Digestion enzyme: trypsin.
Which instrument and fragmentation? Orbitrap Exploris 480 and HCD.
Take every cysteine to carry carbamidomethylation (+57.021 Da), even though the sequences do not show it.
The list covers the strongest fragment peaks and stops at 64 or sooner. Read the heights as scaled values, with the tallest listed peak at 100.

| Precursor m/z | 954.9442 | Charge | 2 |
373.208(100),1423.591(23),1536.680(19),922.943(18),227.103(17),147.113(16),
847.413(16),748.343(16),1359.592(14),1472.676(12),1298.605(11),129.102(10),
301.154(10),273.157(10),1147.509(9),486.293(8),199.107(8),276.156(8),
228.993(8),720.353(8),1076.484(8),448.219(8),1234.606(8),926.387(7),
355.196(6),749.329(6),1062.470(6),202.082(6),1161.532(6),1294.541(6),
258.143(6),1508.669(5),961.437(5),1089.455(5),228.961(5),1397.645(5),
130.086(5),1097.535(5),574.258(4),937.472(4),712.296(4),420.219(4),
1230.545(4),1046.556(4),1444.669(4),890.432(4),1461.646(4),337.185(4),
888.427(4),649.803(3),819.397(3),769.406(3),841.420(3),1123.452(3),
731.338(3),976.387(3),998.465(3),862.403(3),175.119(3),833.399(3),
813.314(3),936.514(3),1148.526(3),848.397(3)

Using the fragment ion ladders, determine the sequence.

Precursor: m/z 954.9442; charge: 2+; neutral mass: 1907.874 Da.

y series, C-terminal residue first, counted from water plus a proton (19.018):
y1 147.113: +128.095 = K
y2 276.156: +129.043 = E
y3 373.208: +97.052 = P
y4 486.293: +113.085 = L/I
y? 833.399: +347.106 = a gap, not read here
y? 1062.470: +229.071 = a gap (could be D + N, in either order)
y? 1161.532: +99.062 = V
y? 1298.605: +137.073 = H
What is left from the last y ion to MH+: 610.28 = a gap, not read here

Here is the b series, read from the N-terminus and starting from a proton (1.007):
b? 202.082: +201.075 = a gap (could be N + S, in either order)
b? 301.154: +99.072 = V
b? 448.219: +147.065 = F
b? 748.343: +300.124 = a gap (could be H + Y, or N + W, in either order)
b? 847.413: +99.070 = V
b? 961.437: +114.024 = N
b? 1076.484: +115.047 = D
b? 1147.509: +71.025 = A
b? 1294.541: +147.032 = M(+15.99)
b? 1423.591: +129.050 = E
b? 1536.680: +113.089 = L/I
How far from the last b ion to MH+ minus water? 354.19 = a gap, not read here

Joining the ladders at b 448.219 and y 1298.605: 163.06 = Y

So far the sequence reads <201.075>VFYHVNDAM[Oxidation]ELPEK, with masses in place of the unread parts. Each L may be isoleucine.

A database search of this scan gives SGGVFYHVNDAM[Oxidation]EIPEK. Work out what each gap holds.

The gap of 201.075 is SGG, calculated 201.075.
Whole peptide: calculated 1907.872 Da, measured 1907.874.

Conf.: 99%
Ions assigned: 147.113: y(1) | 276.156: y(2) | 373.208: y(3) | 486.293: y(4) | 833.399: y(7) | 1062.470: y(9) | 1161.532: y(10) | 1298.605: y(11) | 649.803: y(11)²⁺ | 1461.646: y(12) | 731.338: y(12)²⁺ | 202.082: b(3) | 301.154: b(4) | 448.219: b(5) | 748.343: b(7) | 847.413: b(8) | 961.437: b(9) | 1076.484: b(10) | 1147.509: b(11) | 574.258: b(11)²⁺ | 1294.541: b(12) | 1423.591: b(13) | 712.296: b(13)²⁺ | 1536.680: b(14) | 129.102: y(1)-H2O | 130.086: y(1)-NH3 | 258.143: y(2)-H2O | 355.196: y(3)-H2O | 769.406: y(7)-CH4SO | 1234.606: y(11)-CH4SO | 1444.669: y(12)-NH3 | 1230.545: b(12)-CH4SO | 1359.592: b(13)-CH4SO | 1472.676: b(14)-CH4SO | 273.157: a(4) | 922.943: p-CH4SO²⁺ | 199.107: internal-PE-CO | 227.103: internal-PE